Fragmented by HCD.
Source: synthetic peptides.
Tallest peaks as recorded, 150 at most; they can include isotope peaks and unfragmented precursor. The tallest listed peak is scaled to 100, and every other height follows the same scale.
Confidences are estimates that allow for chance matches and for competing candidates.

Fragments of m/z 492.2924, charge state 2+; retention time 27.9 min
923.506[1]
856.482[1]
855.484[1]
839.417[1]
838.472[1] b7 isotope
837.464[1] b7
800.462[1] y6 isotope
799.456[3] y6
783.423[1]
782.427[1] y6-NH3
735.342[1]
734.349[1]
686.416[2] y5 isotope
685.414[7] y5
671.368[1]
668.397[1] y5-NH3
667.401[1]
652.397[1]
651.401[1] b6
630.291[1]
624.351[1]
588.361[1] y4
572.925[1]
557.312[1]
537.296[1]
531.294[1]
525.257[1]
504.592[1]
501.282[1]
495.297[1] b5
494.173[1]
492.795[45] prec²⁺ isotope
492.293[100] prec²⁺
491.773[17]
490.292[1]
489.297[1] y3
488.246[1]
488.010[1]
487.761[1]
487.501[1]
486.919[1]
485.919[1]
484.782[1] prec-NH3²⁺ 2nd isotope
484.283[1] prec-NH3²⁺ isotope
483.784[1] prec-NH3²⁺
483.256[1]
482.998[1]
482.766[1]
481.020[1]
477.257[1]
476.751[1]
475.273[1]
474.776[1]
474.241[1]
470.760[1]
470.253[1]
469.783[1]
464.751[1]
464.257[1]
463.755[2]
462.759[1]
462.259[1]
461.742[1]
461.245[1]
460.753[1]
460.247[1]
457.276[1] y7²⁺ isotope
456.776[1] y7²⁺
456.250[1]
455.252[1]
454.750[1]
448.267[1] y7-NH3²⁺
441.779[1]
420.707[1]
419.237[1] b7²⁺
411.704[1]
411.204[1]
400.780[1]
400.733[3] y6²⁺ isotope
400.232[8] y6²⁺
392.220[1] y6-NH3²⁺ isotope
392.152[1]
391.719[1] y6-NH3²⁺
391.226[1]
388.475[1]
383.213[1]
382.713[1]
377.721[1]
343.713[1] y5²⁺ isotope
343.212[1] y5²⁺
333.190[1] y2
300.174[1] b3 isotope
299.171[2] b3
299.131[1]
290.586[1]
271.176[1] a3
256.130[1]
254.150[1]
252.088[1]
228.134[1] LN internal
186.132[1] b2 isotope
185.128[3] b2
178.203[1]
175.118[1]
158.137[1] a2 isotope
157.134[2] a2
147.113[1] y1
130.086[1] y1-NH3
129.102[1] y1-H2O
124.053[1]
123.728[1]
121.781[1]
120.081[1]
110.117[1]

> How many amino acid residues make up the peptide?
8 residues in total.

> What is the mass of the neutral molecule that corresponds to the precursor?
In daltons, 982.570, from (m/z − 1.00728) × 2.

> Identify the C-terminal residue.
It is lysine (K).

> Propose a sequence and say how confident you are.
ALNPVRWK - 99%

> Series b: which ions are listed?
b2, b3, b5, b6 and b7.